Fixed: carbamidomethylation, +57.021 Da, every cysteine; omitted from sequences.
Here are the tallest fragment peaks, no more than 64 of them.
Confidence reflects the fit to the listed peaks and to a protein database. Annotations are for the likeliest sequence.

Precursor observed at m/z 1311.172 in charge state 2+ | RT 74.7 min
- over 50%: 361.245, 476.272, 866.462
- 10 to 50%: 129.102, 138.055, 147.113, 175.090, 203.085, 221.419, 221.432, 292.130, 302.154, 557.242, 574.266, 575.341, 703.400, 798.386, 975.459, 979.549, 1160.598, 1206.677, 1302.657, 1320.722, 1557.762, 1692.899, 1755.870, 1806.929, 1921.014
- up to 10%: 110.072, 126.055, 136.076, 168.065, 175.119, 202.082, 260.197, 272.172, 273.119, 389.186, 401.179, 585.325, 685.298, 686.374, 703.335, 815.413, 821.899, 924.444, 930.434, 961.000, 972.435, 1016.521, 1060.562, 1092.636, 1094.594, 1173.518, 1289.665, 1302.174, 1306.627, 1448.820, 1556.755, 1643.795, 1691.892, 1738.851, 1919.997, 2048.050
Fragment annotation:
- 147.113: y1 +K
- 260.197: y2 +L
- 361.245: y3 +T
- 476.272: y4 +D
- 575.341: y5 +V
- 703.400: y6 +Q
- 866.462: y7 +Y
- 979.549: y8 +I
- 1092.636: y9 +L
- 1206.677: y10 +N
- 1320.722: y11 +N
- 1448.820: y12 +K
- 1691.892: y14 +NE
- 1806.929: y15 +D
- 1919.997: y16 +L
- 2048.050: y17 +Q
- 1160.598: y20++ +SNA
- 203.085: b2 +AM
- 302.154: b3 +V
- 389.186: b4 +S
- 574.266: b6 +NA
- 815.413: b8 +QL
- 930.434: b9 +D
- 1173.518: b11 +NE
- 821.899: b15++
- 1755.870: b16 +I
- 129.102: y1-H2O
- 686.374: y6-NH3
- 557.242: b6-NH3
- 685.298: b7-NH3
- 798.386: b8-NH3
- 1738.851: b16-NH3
- 175.090: a2
- 1302.174: precursor-H2O++
- 1302.657: precursor-NH3++
- 202.082: internal SN
- 273.119: internal SNA
- 292.130: internal YQ
- 401.179: internal SNAQ
- 136.076: imm(Y)
- 1921.014: y16 13C
Candidate: AMVSNAQLDNEKNNLIYQVDTLK
Conf.: 0.99
Lower-ranked matches: -
Modified residues: none
Monoisotopic mass: 2620.3167 Da
Share of listed intensity explained: 76%
Bond coverage: 19 of 22
Source protein: Leucine-rich repeat flightless-interacting protein 2 (LRRFIP2, Q9Y608)
Neutral mass: 2620.329 Da

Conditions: The biological material was derived from Homo sapiens. Sample details: material: kidney tissue; method: LC-MS/MS, Q Exactive HF. The enzyme used for digestion was trypsin. Fragmentation: HCD.